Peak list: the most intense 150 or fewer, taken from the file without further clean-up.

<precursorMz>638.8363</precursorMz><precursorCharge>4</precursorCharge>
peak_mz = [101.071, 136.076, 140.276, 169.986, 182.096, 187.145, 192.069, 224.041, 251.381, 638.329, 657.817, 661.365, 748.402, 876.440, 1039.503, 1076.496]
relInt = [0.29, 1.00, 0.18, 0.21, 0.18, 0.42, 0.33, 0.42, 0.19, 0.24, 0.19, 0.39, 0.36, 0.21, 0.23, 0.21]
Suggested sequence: QVHHLVESLQQTIYQSGSQTLR
Reliability: 60%
Labelled peaks:
y6	661.37
y7	748.40
y8	876.44
y9	1039.50
a1	101.07
immonium Y	136.08

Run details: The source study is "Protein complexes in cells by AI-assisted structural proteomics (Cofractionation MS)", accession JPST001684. Organism: Bacillus subtilis subsp. subtilis str. 168. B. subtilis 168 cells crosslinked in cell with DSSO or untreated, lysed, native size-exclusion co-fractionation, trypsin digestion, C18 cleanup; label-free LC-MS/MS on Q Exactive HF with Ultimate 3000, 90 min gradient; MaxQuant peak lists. The sample: strain: 168. The protease used was trypsin.